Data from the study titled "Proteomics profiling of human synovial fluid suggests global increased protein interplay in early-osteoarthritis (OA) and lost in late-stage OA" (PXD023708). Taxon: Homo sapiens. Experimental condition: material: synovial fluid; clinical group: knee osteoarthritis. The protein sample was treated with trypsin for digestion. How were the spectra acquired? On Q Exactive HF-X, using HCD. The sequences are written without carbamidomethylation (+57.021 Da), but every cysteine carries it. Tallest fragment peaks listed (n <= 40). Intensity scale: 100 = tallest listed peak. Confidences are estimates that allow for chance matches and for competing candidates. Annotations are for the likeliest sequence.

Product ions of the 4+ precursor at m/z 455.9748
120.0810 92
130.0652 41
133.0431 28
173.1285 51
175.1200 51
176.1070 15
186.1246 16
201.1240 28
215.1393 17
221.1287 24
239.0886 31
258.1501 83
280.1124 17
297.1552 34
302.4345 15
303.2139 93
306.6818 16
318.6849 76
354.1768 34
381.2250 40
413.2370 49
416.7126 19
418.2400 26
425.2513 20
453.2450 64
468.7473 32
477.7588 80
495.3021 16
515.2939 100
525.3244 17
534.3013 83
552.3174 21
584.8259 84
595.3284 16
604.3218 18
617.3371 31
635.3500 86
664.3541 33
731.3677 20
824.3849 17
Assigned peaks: 175.1200 y1+ | 303.2139 y2+ | 418.2400 y3+ | 515.2939 y4+ | 258.1501 y4++ | 731.3677 y6+ | 416.7126 y7++ | 381.2250 b3-H2O+ | 664.3541 b5-H2O+ | 824.3849 b6-H2O+ | 215.1393 a2+ | 120.0810 F immonium | 133.0431 C(cam) immonium
Match: ELRPWCFTTDPN[+0.9840]KR, 0.90
Modified residues: deamidation on N12
Calculated mass: 1819.8676 Da
Error: +1.4 ppm
Cleavages seen: 6 of 13
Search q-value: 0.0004
Source protein: Plasminogen (PLG, P00747)
Protein's organism: Homo sapiens
Precursor neutral mass: 1819.870 Da